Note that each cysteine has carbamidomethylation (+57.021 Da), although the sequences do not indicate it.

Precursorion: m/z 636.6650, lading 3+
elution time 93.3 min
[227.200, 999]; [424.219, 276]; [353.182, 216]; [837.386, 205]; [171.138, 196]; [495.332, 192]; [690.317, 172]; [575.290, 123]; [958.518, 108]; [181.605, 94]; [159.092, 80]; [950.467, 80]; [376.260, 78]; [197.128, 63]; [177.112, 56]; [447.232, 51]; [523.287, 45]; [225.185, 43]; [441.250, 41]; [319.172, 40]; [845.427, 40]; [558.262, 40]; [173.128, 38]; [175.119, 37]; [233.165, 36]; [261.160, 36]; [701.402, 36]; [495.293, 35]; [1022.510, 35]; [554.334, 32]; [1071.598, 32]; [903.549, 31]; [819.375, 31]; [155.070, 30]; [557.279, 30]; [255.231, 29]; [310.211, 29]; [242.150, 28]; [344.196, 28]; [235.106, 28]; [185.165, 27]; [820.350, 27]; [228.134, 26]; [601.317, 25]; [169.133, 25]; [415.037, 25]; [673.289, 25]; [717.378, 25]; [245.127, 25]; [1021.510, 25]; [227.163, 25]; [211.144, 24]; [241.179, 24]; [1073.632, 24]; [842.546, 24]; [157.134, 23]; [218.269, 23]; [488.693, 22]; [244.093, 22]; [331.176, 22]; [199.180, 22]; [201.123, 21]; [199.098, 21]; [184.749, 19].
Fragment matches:
175.119  y1+
319.172  y3+
447.232  y4+
575.290  y5+
690.317  y6+
837.386  y7+
950.467  y8+
1021.510  y9+
211.144  b2+
554.334  b5+
701.402  b6+
958.518  b8+
1071.598  b9+
245.127  y2-NH3+
557.279  y5-H2O+
558.262  y5-NH3+
673.289  y6-NH3+
819.375  y7-H2O+
344.196  internal-FPV
441.250  internal-PFPV
601.317  internal-PVFWA
159.092  W immonium
Ranking:
1. LPFPVFWALFDQQGSR (prob. 99%)
Modifications: none | Chemical formula: C93H130N22O22 | Error: +0.1 ppm | Intensity explained: 29% | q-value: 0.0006 | Organism: Drosophila melanogaster | Cleavage: one end was not made by the enzyme | Residues whose order the peaks leave open: L1-P2, F3-V5, G14-S15

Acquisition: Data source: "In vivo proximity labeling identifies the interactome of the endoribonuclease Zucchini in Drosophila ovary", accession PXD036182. Sample organism: Drosophila melanogaster. Sample conditions: material: ovary; genotype: transgenic Zucchini-TurboID; treatment: bait: Zucchini-TurboID; extract: streptavidin-enriched biotinylated peptides. Enzyme used for proteolysis: trypsin. Tandem mass spectra were obtained on Orbitrap Eclipse by means of HCD fragmentation.